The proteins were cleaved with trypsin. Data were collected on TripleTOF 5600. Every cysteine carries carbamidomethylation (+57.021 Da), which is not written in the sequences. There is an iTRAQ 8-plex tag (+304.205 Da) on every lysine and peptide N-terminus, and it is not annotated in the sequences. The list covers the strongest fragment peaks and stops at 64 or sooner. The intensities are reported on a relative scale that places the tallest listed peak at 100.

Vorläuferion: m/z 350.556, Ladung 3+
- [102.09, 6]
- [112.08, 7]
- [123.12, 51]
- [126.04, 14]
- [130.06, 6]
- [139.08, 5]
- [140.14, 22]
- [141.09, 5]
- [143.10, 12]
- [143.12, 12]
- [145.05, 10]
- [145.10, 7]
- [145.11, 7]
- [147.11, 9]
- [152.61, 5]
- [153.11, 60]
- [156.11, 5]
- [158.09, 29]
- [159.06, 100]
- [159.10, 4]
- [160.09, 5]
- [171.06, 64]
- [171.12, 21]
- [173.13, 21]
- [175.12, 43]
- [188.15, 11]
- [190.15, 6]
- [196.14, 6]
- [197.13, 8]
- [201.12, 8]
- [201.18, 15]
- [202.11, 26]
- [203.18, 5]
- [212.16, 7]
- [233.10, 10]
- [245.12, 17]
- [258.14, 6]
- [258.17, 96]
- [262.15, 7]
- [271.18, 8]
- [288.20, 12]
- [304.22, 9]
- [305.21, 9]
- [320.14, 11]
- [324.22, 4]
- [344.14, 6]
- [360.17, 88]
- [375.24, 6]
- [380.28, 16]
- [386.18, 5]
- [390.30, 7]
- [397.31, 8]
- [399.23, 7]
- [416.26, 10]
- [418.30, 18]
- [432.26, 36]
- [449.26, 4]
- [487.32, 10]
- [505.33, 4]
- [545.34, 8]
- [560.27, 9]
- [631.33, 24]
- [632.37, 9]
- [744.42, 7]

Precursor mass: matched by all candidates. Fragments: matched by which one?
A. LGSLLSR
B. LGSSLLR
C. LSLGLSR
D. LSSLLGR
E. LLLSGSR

The peptide is LSLGLSR (C). For the b and y ions, the match counts are 5 for A, 4 for B, 8 for C, 5 for D and 4 for E.

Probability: 99%
Annotation:
175.12	y1
262.15	y2
375.24	y3
432.26	y4
545.34	y5
632.37	y6
418.30	b1
505.33	b2
158.09	y1-NH3
245.12	y2-NH3
487.32	b2-H2O
390.30	a1